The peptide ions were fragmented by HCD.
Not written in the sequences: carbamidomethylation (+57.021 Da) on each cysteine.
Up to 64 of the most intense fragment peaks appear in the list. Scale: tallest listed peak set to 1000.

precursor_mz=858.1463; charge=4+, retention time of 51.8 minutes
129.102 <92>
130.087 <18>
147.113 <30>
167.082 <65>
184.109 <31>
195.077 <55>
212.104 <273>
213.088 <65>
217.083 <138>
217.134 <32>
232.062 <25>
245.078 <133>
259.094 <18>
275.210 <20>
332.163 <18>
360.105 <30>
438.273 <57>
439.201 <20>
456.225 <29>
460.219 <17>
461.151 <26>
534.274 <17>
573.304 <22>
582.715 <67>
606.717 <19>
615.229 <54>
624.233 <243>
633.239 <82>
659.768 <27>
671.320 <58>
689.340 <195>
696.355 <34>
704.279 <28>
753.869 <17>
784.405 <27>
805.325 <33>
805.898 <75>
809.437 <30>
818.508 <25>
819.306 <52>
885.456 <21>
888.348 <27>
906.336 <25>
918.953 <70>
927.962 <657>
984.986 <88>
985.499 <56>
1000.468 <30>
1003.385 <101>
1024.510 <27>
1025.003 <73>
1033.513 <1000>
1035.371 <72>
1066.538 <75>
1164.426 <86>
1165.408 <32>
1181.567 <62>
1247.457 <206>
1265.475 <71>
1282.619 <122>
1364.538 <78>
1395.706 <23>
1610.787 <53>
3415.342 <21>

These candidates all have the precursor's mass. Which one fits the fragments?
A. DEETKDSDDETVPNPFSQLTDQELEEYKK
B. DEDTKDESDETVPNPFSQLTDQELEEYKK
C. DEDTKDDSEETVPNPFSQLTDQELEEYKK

C, i.e. DEDTKDDSEETVPNPFSQLTDQELEEYKK. A count of matched b and y ions gives 23 for A, 25 for B and 27 for C.

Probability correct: 99%
Annotated peaks: 129.102 y1-H2O, 130.087 y1-NH3, 147.113 y1, 184.109 int. PN-CO, 212.104 int. PN, 217.083 a2, 245.078 b2, 259.094 int. EE, 275.210 y2, 332.163 int. PFS, 360.105 b3, 438.273 y3, 456.225 int. PNPF, 460.219 int. PFSQ, 461.151 b4, 573.304 int. PFSQL, 582.715 b10++, 624.233 b11-H2O++, 633.239 b11++, 671.320 int. PNPFSQ, 689.340 y17+++, 696.355 y5, 704.279 b6, 753.869 y12-NH3++, 805.898 y13++, 809.437 y6, 819.306 b7, 906.336 b8, 918.953 y15-H2O++, 927.962 y15++, 984.986 y16++, 1024.510 y17-H2O++, 1025.003 y17-NH3++, 1033.513 y17++, 1035.371 b9, 1066.538 y8, 1164.426 b10, 1181.567 y9, 1247.457 b11-H2O, 1265.475 b11, 1282.619 y10, 1364.538 b12, 1395.706 y11, 1610.787 y13